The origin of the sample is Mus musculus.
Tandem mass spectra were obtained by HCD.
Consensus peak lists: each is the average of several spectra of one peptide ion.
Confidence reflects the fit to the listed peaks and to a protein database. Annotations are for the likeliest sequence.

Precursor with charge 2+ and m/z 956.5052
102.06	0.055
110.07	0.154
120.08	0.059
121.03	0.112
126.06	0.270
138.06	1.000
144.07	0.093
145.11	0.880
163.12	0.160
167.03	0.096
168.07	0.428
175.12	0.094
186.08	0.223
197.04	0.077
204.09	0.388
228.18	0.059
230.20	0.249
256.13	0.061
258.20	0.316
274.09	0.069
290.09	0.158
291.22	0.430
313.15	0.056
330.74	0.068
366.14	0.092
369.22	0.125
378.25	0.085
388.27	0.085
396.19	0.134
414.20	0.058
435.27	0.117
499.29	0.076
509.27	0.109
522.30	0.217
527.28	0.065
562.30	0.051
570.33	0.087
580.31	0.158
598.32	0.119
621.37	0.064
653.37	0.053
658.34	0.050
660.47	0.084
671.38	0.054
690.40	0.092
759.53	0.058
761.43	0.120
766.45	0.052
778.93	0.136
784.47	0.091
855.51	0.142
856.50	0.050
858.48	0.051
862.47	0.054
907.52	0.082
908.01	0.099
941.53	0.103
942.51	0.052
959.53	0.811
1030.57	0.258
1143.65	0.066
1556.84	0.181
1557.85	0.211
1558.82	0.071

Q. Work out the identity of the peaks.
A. y(1) +K[iTRAQ4plex] = 291.22, y(2) +S = 378.25, y(3) +G = 435.27, y(4) +S = 522.30, y(5) +V = 621.37, b(1) +[iTRAQ4plex]-I = 258.20, b(5) = 570.33, b(6) +T = 671.38, b(7) +L = 784.47, b(8) +A = 855.51, y(6)-98 = 690.40, y(7)-98 = 761.43, y(8)-98 = 862.47, y(9)-98 = 959.53, y(10)-98 = 1030.57, y(11)-98 = 1143.65, y(16)-98 = 1556.84, y(16)-98^2 = 778.93, b(6)-18 = 653.37, b(7)-18 = 766.45, a(1) = 230.20, prec-98^2 = 907.52, internal PGT = 256.13, internal PGTG = 313.15, internal PGTGT = 414.20, internal PGTGTL = 527.28, cleaved tag = 145.11, prec-98^2 isotope = 908.01, y(16)-98 isotope = 1557.85, y(16)-98 2nd isotope = 1558.82

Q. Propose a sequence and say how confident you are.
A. [iTRAQ4plex]-IPGTGTLAPTAS[Phospho]VSGSK[iTRAQ4plex] [0.95]